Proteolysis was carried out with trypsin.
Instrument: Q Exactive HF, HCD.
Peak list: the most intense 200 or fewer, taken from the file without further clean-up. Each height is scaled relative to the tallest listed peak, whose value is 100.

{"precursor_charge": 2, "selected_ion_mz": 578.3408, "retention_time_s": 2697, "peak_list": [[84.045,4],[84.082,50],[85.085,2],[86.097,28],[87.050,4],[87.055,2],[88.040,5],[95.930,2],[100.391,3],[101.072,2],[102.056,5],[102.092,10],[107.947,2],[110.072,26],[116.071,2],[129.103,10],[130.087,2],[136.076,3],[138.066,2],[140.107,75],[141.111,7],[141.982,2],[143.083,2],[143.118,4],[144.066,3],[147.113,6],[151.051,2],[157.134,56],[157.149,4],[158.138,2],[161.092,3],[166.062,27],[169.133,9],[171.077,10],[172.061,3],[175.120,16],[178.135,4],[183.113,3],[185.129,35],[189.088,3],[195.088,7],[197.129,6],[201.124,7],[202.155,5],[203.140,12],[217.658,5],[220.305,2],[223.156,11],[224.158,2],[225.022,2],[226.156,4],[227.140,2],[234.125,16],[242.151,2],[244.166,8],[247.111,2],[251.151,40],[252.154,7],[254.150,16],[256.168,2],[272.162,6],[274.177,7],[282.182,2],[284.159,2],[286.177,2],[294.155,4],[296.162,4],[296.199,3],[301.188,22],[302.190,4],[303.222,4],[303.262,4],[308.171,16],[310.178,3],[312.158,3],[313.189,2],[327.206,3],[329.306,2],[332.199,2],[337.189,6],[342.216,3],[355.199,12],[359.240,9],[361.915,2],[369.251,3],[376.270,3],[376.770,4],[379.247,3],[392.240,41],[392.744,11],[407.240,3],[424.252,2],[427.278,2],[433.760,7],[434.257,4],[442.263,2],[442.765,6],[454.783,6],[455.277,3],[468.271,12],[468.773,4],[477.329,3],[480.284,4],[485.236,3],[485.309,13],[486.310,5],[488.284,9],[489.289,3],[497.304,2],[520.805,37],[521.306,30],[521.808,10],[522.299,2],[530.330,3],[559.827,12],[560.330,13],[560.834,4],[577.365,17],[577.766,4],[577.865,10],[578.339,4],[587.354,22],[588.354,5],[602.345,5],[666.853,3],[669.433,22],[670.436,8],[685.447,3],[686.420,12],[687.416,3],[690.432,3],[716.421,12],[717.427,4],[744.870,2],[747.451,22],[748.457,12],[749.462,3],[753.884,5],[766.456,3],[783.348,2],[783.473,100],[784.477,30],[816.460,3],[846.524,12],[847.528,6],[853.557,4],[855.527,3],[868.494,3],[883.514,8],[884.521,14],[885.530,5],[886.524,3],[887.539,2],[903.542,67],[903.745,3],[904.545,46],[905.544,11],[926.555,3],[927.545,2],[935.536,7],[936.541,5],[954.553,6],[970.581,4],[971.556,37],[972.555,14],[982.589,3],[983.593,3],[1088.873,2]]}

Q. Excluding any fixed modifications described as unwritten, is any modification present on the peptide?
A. Affirmative: propionylation on K9.

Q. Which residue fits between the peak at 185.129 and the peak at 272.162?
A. The interval measures 87.033 and matches serine (S), residue mass 87.032.

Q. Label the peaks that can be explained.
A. 783.473 y6 | 157.134 a2 | 392.240 y6^2 | 971.556 y8 | 185.129 b2 | 784.477 y6 iso1 | 86.097 imm. L/I | 587.354 y4 | 175.120 y1 | 254.150 b3-18 | 972.555 y8 iso1 | 884.521 y7 | 686.420 y5 | 355.199 b4-18 | 392.744 y6^2 iso1 | 488.284 y3 | 359.240 y2 | 244.166 a3 | 433.760 y7-18^2 | 442.765 y7^2 | 272.162 b3 | 588.354 y4 iso1 | 885.530 y7 iso1 | 102.056 imm. E | 84.045 imm. E-18 | 578.339 p^2 | 342.216 y2-17 | 766.456 y6-17 | 489.289 y3 iso1 | 296.199 internal-PVV | 158.138 a2 iso1

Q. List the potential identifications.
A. ALSTPVVEK[Propionyl]R
Probability correct: 90%

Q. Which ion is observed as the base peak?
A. The annotation at m/z 783.473 is y6, which stands for the last 6 residues (PVVEKR), charge 1+.

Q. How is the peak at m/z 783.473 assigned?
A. The identity of the m/z 783.473 peak is y6: the last 6 residues (PVVEKR), charge 1+.

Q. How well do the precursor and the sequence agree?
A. m/z (calc) = 578.3402; error = +1.0 ppm.

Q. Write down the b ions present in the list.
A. b2 and b3.